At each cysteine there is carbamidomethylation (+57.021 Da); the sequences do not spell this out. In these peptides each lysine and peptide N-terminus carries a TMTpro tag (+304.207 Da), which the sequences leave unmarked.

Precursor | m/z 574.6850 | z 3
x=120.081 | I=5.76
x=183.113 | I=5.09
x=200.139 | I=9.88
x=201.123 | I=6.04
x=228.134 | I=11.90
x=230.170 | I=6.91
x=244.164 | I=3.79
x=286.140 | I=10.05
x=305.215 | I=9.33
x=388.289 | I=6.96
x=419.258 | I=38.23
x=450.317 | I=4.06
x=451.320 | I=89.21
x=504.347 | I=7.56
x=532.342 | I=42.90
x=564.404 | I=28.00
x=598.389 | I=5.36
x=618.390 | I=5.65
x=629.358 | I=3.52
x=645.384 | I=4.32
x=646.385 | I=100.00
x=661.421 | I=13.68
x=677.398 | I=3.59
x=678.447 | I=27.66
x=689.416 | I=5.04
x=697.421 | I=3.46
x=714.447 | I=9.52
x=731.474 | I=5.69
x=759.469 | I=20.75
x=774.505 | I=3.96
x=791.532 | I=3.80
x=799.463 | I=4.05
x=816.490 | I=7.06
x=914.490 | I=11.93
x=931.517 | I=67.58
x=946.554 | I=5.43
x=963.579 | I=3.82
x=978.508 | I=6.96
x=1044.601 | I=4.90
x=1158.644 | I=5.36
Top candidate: NINIGDLNIK
Match confidence: 99%
Mods: only the fixed ones | Molecular formula: C64[13C]14H134N16[15N]4O22 | Explained intensity: 88% | Bond coverage: 9 of 9 | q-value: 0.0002 | Observed mass: 1721.033 Da
Matched peaks: 646.385 is b(3), 451.320 is y(1), 931.517 is b(6), 532.342 is b(2), 419.258 is b(1), 564.404 is y(2), 678.447 is y(3), 759.469 is b(4), 661.421 is y(3)-NH3, 914.490 is b(6)-NH3, 228.134 is int(IN), 286.140 is int(IGD), 200.139 is int(IN-CO), 305.215 is whole tag, 504.347 is a(2), 816.490 is b(5), 731.474 is a(4), 618.390 is a(3), 946.554 is y(6)-NH3, 1158.644 is b(8), 1044.601 is b(7), 799.463 is b(5)-NH3, 774.505 is y(4)-NH3, 963.579 is y(6), 791.532 is y(4), 629.358 is b(3)-NH3

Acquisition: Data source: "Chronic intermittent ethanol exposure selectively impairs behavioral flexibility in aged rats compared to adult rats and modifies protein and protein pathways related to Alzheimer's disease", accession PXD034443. The sample material stems from Rattus norvegicus. Proteolysis was carried out with trypsin. Instrument: Q Exactive HF.